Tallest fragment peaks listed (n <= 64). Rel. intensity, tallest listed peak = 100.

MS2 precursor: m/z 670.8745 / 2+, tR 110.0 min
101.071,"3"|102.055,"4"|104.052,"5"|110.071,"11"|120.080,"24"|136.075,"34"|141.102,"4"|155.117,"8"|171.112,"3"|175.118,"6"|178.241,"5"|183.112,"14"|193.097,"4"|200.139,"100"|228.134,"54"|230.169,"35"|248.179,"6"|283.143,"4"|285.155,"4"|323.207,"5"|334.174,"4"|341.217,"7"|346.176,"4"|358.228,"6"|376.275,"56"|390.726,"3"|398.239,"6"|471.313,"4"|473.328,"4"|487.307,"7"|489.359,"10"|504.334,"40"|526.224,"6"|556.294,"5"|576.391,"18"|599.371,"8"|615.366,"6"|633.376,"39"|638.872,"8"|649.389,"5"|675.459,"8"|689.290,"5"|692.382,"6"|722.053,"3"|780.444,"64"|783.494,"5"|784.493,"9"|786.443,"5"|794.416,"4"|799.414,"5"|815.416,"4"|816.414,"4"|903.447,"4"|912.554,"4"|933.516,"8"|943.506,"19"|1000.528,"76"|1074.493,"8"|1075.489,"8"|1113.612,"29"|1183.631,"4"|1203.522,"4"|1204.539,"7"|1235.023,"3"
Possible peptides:
* NIIGYFEQK(+229.16) - near certain
Precursor mass error: +0.4 ppm
Matched intensity: 71%
Cleavages seen: 7 of 8
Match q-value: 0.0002
Protein: Endoplasmic reticulum protein 44 (ERP44, A0ABI7X669)
Protein's organism: Felis catus
Neutral mass: 1339.734 Da
Fragment annotation:
y1: 376.28
y2: 504.33
y3: 633.38
y4: 780.44
y4^2+: 390.73
y5: 943.51
y6: 1000.53
y7: 1113.61
b2: 228.13
b3: 341.22
b4: 398.24
y2-NH3: 487.31
y3-H2O: 615.37
b3-H2O: 323.21
a2: 200.14
int(IG): 171.11
int(IGY): 334.17
imm. Q: 101.07
imm. E: 102.06
imm. F: 120.08
imm. Y: 136.08
tag ion: 230.17

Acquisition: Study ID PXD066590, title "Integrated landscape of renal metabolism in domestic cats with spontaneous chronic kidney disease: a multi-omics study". Sample source (organism): Felis catus. The sample: material: kidney cortex. The protease here was trypsin. These spectra were measured on Orbitrap Fusion Lumos.